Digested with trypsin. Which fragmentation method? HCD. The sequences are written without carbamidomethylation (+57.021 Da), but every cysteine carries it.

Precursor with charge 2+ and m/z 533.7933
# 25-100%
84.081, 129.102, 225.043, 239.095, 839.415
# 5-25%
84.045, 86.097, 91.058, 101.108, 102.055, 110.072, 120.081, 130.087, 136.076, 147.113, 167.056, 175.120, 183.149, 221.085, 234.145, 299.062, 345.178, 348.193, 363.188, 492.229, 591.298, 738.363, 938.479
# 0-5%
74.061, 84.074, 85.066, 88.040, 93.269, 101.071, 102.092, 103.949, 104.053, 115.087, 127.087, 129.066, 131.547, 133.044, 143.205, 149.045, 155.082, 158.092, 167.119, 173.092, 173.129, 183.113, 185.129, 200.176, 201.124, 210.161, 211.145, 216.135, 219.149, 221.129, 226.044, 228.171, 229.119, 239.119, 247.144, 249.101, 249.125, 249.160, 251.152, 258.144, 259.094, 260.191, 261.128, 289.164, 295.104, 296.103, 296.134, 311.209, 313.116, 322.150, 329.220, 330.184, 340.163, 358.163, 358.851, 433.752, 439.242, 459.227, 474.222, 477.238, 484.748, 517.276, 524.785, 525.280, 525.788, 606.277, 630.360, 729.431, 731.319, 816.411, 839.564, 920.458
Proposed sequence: KVTFVEESK
Probability correct: 99%
Modifications: none
Mass error: +1.3 ppm
Matched intensity: 57%
Neutral mass: 1065.572 Da
Ions assigned: 74.061 is imm T | 84.045 is imm E-18 | 84.081 is imm K-17 | 101.108 is a1 | 102.055 is imm E | 120.081 is imm F | 129.102 is y1-18 | 130.087 is y1-17 | 147.113 is y1 | 200.176 is a2 | 210.161 is b2-18 | 211.145 is b2-17 | 216.135 is y2-18 | 228.171 is b2 | 234.145 is y2 | 311.209 is b3-18 | 329.220 is b3 | 330.184 is internal VTF-18 | 345.178 is y3-18 | 348.193 is internal VTF | 358.163 is internal VEE | 363.188 is y3 | 474.222 is y4-18 | 477.238 is internal TFVE | 492.229 is y4 | 524.785 is parent-18^2 | 525.280 is parent-17^2 | 591.298 is y5 | 738.363 is y6 | 816.411 is b7-17 | 839.415 is y7 | 938.479 is y8